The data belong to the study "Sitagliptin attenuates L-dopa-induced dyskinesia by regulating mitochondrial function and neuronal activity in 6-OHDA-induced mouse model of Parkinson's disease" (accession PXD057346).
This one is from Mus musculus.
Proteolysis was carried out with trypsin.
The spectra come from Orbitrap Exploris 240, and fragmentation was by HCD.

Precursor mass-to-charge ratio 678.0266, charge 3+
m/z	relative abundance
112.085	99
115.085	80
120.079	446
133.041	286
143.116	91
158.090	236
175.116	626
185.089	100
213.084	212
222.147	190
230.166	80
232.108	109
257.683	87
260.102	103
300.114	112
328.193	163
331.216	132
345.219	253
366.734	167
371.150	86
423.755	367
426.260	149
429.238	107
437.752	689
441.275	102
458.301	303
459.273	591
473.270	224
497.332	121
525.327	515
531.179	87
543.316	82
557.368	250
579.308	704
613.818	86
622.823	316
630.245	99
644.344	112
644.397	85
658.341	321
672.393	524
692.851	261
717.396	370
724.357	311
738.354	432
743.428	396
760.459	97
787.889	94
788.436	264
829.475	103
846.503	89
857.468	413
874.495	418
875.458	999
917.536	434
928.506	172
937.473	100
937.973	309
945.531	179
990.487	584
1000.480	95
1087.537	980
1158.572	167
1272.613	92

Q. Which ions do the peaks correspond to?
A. R-NH3 immonium (112.085) | F immonium (120.079) | C(cam) immonium (133.041) | y1-NH3+ (158.090) | y1+ (175.116) | internal-PD-CO (185.089) | internal-PD (213.084) | b2++ (222.147) | cleaved tag (230.166) | internal-C(cam)V-CO (232.108) | internal-C(cam)V (260.102) | internal-PDS (300.114) | y3-NH3+ (328.193) | y3+ (345.219) | internal-APDS (371.150) | b2-NH3+ (426.260) | b6-NH3++ (429.238) | b6++ (437.752) | y4-NH3+ (441.275) | y4+ (458.301) | b7++ (473.270) | b3-NH3+ (525.327) | internal-PDSAC(cam) (531.179) | y5+ (557.368) | b9++ (579.308) | b10-H2O++ (613.818) | b10++ (622.823) | internal-PDSAC(cam)V (630.245) | b11++ (658.341) | b4-NH3+ (672.393) | y6+ (717.396) | b12++ (738.354) | b5-NH3+ (743.428) | b5+ (760.459) | b13++ (787.889) | y7+ (788.436) | a6+ (846.503) | b6-NH3+ (857.468) | b6+ (874.495) | y8+ (875.458) | a7+ (917.536) | b7-NH3+ (928.506) | b7+ (945.531) | y9+ (990.487) | y10+ (1087.537) | y11+ (1158.572) | y12+ (1272.613)

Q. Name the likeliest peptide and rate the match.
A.
1. (tmt)-GRVFANAPDSAC(cam)VIGLR: near certain

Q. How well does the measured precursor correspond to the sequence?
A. The theoretical value, m/z 678.0368, yields a relative error of -15.1 ppm.

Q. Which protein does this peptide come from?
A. ATP-dependent 6-phosphofructokinase, liver type (Pfkl, P12382), residues 697 to 713.